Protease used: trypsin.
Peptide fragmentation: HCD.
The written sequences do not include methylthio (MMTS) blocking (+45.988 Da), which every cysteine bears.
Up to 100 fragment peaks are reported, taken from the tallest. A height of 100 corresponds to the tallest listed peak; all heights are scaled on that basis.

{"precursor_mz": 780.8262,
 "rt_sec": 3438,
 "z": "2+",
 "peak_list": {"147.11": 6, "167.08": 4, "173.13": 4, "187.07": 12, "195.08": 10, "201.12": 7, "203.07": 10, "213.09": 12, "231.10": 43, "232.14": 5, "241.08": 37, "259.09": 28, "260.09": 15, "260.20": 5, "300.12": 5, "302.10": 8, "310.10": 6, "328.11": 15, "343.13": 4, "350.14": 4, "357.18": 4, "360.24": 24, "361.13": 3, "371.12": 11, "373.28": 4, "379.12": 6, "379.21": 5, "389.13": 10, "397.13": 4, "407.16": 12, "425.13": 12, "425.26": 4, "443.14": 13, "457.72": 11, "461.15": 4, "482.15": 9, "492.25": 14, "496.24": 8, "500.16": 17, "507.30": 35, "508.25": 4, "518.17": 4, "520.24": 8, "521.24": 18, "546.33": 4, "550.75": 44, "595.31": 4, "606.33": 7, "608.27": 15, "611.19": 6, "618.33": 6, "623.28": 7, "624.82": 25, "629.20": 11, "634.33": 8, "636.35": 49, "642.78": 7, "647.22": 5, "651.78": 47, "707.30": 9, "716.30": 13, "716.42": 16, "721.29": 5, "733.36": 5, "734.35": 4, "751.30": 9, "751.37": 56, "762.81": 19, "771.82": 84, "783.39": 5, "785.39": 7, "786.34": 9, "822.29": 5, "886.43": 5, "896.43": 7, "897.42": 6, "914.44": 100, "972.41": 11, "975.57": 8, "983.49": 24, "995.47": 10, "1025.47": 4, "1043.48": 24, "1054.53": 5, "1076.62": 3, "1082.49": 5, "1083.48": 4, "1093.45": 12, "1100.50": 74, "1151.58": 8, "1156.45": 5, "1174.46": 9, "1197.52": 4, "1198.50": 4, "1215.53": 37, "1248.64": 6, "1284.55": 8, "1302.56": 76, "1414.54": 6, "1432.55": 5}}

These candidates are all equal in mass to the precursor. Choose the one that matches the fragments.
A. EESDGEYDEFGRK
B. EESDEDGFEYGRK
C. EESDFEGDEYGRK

Candidate A: EESDGEYDEFGRK. The number of matched b and y ions is 20 for A, 12 for B and 12 for C.

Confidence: high
Fragment ions: 147.11 y1 | 360.24 y3 | 507.30 y4 | 636.35 y5 | 751.37 y6 | 914.44 y7 | 457.72 y7++ | 1043.48 y8 | 1100.50 y9 | 550.75 y9++ | 1215.53 y10 | 608.27 y10++ | 1302.56 y11 | 651.78 y11++ | 716.30 y12++ | 259.09 b2 | 461.15 b4 | 518.17 b5 | 647.22 b6 | 1414.54 b12 | 618.33 y5-H2O | 733.36 y6-H2O | 734.35 y6-NH3 | 896.43 y7-H2O | 897.42 y7-NH3 | 1025.47 y8-H2O | 1082.49 y9-H2O | 1083.48 y9-NH3 | 1197.52 y10-H2O | 1198.50 y10-NH3 | 1284.55 y11-H2O | 642.78 y11-H2O++ | 707.30 y12-H2O++ | 241.08 b2-H2O | 328.11 b3-H2O | 443.14 b4-H2O | 500.16 b5-H2O | 629.20 b6-H2O | 231.10 a2 | 771.82 parent-H2O++ | 187.07 int(GE) | 203.07 int(SD) | 260.09 int(SDG) | 302.10 int(DGE) | 350.14 int(GEY) | 389.13 int(ESDG)